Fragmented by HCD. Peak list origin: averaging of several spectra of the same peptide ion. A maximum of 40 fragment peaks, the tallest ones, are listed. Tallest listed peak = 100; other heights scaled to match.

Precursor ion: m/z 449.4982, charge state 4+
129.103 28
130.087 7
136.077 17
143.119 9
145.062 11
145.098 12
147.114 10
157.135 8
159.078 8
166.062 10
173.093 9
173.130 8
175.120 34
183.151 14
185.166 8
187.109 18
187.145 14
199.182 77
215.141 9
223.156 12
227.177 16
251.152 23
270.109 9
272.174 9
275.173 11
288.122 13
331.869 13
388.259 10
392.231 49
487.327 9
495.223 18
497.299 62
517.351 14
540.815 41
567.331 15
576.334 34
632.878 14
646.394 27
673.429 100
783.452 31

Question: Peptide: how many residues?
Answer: Residue count: 17.

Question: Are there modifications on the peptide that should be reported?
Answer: Nope.

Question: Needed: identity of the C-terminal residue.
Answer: Arginine (R).

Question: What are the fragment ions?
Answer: y1 (175.12), y4 (517.35), y5 (646.39), y6 (783.45), y6 2+ (392.23), y8 2+ (497.30), y8 3+ (331.87), y9 2+ (540.82), y10 2+ (576.33), y11 2+ (632.88), b2 (145.06), y10-H2O 2+ (567.33), int TA-CO (145.10), int AS (159.08), int TA (173.09), int LT-CO (187.15), int LT (215.14), int LH-CO (223.16), int LH (251.15), int TAD-H2O (270.11), int TAD (288.12)

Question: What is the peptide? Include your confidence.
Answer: GSTADVLASPLHELTKR
Estimated confidence: confident

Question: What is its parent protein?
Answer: Putrescine export system ATP-binding protein SapF (sapF, P0AAH8), residues 233 to 249.